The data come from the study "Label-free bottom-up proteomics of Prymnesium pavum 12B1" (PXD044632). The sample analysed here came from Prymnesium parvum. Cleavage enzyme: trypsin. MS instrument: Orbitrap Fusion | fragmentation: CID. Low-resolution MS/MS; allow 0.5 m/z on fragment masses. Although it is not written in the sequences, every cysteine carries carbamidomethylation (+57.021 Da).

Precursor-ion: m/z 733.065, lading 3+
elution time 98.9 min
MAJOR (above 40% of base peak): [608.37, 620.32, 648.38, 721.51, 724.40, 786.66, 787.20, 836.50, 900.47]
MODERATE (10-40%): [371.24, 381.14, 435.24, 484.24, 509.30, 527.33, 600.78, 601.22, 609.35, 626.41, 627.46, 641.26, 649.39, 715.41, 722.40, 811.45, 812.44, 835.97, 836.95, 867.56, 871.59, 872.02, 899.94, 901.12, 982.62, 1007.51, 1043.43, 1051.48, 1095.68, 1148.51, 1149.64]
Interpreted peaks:
648.38  y5
1051.48  y8 +CQD
1148.51  y9 +P
786.66  y13 2+
835.97  y14 2+ +V
871.59  y15 2+ +A
900.47  y16 2+ +G
1007.51  y18 2+ +TL
527.33  b6
626.41  b7 +V
836.50  b9 +LP
381.14  b4-H2O
509.30  b6-H2O
608.37  b7-H2O
609.35  b7-H2O iso1
627.46  b7 iso1
Interpretation: LATLGAVLPGRPCQDVLNFR [90%]
Mods: only the fixed ones; Molecular formula: C97H161N29O27S; Monoisotopic mass: 2196.1837 Da; Intensity explained: 44%; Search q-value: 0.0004; Protein match: Amine oxidase (AB1Y20_018709, A0AB34JT35); Position in protein: 128-147; Taxon: Prymnesium parvum; Neutral mass: 2196.173 Da